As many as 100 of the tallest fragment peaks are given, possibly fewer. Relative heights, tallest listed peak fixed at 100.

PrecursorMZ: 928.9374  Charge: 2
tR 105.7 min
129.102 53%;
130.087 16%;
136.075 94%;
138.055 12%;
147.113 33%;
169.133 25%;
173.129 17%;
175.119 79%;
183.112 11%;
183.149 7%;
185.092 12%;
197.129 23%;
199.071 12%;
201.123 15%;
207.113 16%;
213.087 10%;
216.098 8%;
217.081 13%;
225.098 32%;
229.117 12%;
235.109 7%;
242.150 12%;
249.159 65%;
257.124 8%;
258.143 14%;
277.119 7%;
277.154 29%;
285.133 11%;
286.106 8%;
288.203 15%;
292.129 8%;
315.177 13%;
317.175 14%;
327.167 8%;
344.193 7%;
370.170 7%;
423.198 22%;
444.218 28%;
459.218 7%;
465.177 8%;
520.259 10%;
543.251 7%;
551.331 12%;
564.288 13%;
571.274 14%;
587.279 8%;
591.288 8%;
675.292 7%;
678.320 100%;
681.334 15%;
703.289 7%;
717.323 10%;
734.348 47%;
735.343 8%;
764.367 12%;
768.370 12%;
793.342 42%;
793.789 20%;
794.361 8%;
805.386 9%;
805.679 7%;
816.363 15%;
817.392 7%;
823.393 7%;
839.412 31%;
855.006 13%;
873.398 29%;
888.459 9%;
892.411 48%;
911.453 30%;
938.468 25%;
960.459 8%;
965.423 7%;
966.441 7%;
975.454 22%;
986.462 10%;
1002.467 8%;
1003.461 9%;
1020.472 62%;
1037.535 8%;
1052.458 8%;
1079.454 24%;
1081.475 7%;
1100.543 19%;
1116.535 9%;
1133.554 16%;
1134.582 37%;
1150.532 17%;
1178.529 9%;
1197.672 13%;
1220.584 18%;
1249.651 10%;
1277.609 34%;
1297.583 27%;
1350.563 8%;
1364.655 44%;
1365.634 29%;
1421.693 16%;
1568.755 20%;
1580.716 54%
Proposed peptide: LYSESGSLQVDSFGPDR, probability 99%
Modifications: none
Mass error: +0.8 ppm
Bonds covered: 11 of 16
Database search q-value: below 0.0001
Precursor neutral mass: 1855.860 Da
Peak identities:
| m/z | ion |
|---|---|
| 175.119 | y1 |
| 444.218 | y4 |
| 591.288 | y5 |
| 678.320 | y6 |
| 793.342 | y7 |
| 892.411 | y8 |
| 1020.472 | y9 |
| 1133.554 | y10 |
| 1220.584 | y11 |
| 1277.609 | y12 |
| 1580.716 | y15 |
| 277.154 | b2 |
| 370.170 | y3-NH3 |
| 1002.467 | y9-H2O |
| 1116.535 | y10-NH3 |
| 249.159 | a2 |
| 258.143 | internal GSL |
| 292.129 | internal SFG |
| 136.075 | immonium Y |

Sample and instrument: Sampled organism(s): Schistosoma mansoni. Digestion enzyme: trypsin.